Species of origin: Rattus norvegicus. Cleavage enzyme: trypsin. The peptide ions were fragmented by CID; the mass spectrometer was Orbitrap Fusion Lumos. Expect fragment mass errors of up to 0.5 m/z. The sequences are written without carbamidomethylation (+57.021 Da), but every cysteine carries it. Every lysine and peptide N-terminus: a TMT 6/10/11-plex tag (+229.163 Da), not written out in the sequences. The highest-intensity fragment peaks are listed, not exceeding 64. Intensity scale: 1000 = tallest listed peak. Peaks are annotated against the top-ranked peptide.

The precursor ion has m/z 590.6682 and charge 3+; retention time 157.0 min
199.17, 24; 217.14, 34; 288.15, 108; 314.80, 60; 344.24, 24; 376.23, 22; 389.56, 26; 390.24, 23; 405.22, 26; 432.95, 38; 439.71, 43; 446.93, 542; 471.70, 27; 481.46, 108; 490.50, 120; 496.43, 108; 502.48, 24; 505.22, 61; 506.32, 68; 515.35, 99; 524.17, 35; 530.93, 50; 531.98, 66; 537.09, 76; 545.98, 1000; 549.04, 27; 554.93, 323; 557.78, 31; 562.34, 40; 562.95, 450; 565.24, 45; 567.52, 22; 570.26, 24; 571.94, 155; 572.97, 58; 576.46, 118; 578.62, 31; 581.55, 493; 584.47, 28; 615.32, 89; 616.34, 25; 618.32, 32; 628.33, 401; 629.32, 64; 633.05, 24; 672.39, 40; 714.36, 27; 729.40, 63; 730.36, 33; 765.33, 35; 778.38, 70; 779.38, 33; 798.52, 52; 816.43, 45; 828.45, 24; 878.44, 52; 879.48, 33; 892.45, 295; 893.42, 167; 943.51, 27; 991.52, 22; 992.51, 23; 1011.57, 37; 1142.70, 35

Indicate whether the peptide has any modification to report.
No, nothing to report.

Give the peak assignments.
562.95 = b9-H2O++, 628.33 = y5+, 571.94 = b9++, 515.35 = b8++, 629.32 = y5+ isotope, 798.52 = b13++, 1011.57 = b8-H2O+, 1142.70 = b9+, 714.36 = b5+, 943.51 = y8+, 570.26 = b3+, 828.45 = y7+

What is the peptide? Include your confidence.
VIQGSLDSLPQEVR
Confidence: 99%

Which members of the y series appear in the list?
y5, y7 and y8.

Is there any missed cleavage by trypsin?
Missed cleavages: none.